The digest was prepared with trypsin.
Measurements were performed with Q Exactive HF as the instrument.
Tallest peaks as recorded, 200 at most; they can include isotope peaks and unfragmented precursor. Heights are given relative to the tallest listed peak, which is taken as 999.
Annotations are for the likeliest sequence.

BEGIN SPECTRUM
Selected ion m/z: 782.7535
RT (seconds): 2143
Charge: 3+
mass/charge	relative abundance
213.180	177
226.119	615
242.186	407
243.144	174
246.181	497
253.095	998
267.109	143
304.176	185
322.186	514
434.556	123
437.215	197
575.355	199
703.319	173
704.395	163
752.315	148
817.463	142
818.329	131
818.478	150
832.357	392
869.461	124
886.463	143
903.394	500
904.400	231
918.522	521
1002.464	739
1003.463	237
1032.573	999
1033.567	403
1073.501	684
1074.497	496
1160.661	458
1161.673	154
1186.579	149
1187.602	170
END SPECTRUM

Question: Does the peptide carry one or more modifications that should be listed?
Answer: Nope.

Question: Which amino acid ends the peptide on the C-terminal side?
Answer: Lysine (K).

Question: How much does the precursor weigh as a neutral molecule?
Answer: A neutral mass of 2345.239 Da follows from (m/z − 1.00728) × 3.

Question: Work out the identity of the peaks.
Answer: internal LK = 242.186, internal KN = 243.144, y2 = 246.181, internal HD = 253.095, internal HE = 267.109, b3-H2O = 304.176, b3 = 322.186, b4 = 437.215, y5 = 575.355, b6 = 703.319, y6 = 704.395, y7 = 817.463, b7 = 832.357, b16++ = 886.463, b8 = 903.394, b8 M+1 = 904.400, y8 = 918.522, b9 = 1002.464, b9 M+1 = 1003.463, y9 = 1032.573, b10 = 1073.501, b10 M+1 = 1074.497, y10 = 1160.661, y10 M+1 = 1161.673, b11 = 1186.579

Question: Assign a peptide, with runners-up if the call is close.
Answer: AIHDHEEAVALKNTLESNKVK
Posterior probability: 0.99
Other candidates: none

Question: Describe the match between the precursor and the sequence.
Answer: Referenced to the computed m/z of 782.7519, the error is +2.0 ppm.

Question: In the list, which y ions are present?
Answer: y2, y5, y6, y7, y8, y9 and y10.